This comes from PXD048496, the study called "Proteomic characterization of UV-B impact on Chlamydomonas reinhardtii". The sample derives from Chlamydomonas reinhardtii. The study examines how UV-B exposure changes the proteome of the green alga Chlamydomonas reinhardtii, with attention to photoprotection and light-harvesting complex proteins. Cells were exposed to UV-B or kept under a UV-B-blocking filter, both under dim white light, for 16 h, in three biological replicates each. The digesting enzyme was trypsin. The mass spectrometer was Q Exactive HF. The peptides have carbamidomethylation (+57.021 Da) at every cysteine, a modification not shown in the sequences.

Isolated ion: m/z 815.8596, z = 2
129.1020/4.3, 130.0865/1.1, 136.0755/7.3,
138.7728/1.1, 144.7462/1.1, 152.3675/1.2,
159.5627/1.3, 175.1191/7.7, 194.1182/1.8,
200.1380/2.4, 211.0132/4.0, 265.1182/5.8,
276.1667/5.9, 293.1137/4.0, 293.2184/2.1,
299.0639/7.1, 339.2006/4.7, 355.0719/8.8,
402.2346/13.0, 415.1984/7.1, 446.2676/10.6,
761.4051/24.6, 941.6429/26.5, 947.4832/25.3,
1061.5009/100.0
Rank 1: YENYDNAWETGIR (strong)
Share of listed intensity explained: 49% | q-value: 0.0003 | Precursor neutral mass: 1629.705 Da
Peak annotations:
- Y immonium, 136.0755
- y1, 175.1191
- a2, 265.1182
- b2, 293.1137
- y4, 446.2676
- y9, 1061.5009